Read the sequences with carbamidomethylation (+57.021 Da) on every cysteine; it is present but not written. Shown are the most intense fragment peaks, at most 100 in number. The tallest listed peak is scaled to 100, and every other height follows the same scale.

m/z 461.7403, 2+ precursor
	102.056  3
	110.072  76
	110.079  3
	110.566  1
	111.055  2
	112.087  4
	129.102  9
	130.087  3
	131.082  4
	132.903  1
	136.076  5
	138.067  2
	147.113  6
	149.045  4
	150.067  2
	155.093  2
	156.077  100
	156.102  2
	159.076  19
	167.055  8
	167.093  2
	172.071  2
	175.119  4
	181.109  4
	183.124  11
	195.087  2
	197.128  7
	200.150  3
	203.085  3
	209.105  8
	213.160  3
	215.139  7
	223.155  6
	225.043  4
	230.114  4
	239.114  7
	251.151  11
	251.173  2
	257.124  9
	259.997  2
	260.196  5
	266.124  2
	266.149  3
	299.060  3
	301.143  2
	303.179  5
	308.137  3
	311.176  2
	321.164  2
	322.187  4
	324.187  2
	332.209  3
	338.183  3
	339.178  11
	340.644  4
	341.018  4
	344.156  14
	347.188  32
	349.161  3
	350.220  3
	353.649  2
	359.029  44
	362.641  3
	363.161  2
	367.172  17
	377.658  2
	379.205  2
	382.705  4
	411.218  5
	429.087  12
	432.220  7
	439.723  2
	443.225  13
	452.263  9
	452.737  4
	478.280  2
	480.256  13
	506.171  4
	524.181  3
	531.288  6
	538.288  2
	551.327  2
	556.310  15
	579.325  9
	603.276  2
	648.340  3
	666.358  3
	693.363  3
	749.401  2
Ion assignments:
y1: 156.077
imm H: 110.072
y6(2+): 347.188
b2: 159.076
b4: 367.172
y5: 556.310
y3: 344.156
b5: 480.256
y4: 443.225
a4: 339.178
HL internal: 251.151
b6: 579.325
y2: 257.124
a5: 452.263
AH internal: 209.105
y2-H2O: 239.114
HL-CO internal: 223.155
y8(2+): 411.218
y7(2+): 382.705
AHL internal: 322.187
AH-CO internal: 181.109
a2: 131.082
b3: 230.114
prec-H2O(2+): 452.737
HLV internal: 350.220
LV internal: 213.160
b4-H2O: 349.161
y6-H2O(2+): 338.183
y6: 693.363
b7-H2O: 648.340
b7: 666.358
GAH internal: 266.124
a6: 551.327
y1-H2O: 138.067
b8-H2O: 749.401
Top candidate: TGAHLVSTH, 99%
Mods: none
Elemental formula: C39H63N13O13
Calculated monoisotopic mass: 921.4668 Da
Mass error: -0.8 ppm
Cleavages seen: 8 of 8
Source protein: Lectin (LOC106597314, A0A1S3QVR5)
Species: Salmo salar
Cleavage: one end was not made by the enzyme

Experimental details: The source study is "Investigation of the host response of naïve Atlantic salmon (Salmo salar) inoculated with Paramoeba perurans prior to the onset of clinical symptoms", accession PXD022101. The sample is from Salmo salar. Experimental condition: material: blood serum. Protein cleavage by trypsin. Instrument used: Q Exactive. Fragmentation used: HCD.